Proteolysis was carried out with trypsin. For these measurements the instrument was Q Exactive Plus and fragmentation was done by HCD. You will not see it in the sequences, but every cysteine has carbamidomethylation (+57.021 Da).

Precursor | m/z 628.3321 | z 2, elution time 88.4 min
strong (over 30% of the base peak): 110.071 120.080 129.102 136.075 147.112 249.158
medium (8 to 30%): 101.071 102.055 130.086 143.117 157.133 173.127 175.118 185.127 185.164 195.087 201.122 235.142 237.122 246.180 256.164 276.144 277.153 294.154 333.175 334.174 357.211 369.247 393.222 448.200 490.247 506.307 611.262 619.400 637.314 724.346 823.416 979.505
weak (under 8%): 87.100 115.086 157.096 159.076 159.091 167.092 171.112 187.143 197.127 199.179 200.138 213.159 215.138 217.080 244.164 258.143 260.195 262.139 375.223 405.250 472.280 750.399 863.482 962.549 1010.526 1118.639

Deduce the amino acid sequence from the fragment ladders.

Precursor m/z = 628.3321, charge = 2+, neutral mass = 1254.650 Da.

Start at 19.018 (water plus a proton) and follow the y series from the C-terminus:
y1 147.112: +128.094 = K
y2 262.139: +115.027 = D
y3 333.175: +71.036 = A
y4 448.200: +115.025 = D
y5 611.262: +163.062 = Y
y6 724.346: +113.084 = L/I
y7 823.416: +99.070 = V
y? 979.505: +156.089 = a gap consistent with R, or G + V
Step from the last y ion to MH+: 276.15 = a gap consistent with L/I + Y

b series, N-terminal residue first, counted from a proton (1.007):
b2 277.153: +276.146 = a gap consistent with L/I + Y
b3 334.174: +57.021 = G

b 334.174 plus y 823.416 differs from the neutral mass plus two protons by 99.07 = V

Together the steps give [gap 276.146]GVVLYDADK, with each open stretch written as its mass. L is written for L/I.

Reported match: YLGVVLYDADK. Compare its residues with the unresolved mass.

YL accounts for the 276.146 gap (calc. 276.147).
Its calculated mass is 1254.650 Da, and the precursor gives 1254.650.

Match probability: 99%
Fragment matches: [(129.10, "y1-H2O"), (130.09, "y1-NH3"), (136.08, "immonium Y"), (147.11, "y1"), (249.16, "a2"), (256.16, "GVV internal"), (262.14, "y2"), (277.15, "b2"), (333.18, "y3"), (334.17, "b3"), (369.25, "LGVV internal"), (448.20, "y4"), (611.26, "y5"), (724.35, "y6"), (823.42, "y7"), (979.51, "y9")]